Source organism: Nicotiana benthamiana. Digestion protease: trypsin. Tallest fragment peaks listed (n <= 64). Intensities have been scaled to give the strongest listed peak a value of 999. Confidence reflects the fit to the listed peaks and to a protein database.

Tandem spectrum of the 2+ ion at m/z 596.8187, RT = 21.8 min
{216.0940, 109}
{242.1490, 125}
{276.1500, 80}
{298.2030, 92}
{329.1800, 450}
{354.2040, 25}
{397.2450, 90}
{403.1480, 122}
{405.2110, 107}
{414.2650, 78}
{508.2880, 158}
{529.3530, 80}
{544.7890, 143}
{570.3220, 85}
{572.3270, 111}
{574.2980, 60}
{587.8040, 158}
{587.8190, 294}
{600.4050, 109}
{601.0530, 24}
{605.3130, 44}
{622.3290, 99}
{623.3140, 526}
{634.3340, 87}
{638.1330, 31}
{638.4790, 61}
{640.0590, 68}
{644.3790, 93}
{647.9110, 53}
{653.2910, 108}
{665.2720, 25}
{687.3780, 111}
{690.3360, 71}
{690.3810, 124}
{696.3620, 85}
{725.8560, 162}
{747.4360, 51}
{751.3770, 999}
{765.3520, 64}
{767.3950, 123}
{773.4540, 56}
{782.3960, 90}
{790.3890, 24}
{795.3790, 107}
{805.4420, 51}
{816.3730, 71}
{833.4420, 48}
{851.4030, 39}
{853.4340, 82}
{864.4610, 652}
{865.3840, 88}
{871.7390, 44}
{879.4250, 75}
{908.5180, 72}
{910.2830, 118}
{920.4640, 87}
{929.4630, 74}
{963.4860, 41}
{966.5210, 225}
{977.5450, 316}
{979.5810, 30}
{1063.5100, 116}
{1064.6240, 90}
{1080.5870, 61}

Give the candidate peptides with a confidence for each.
SQLLQDYVAR
Posterior probability: 0.98

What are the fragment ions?
mz,ion
508.29,y4
623.31,y5
751.38,y6
864.46,y7
977.55,y8
216.09,b2
329.18,b3
570.32,b5
605.31,y5-H2O
544.79,y9-NH3^2+
929.46,b8-H2O
587.82,p-H2O^2+
242.15,QL internal

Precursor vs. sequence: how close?
The error is -1.6 ppm, given a calculated m/z of 596.8197.

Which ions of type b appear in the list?
b2, b3 and b5.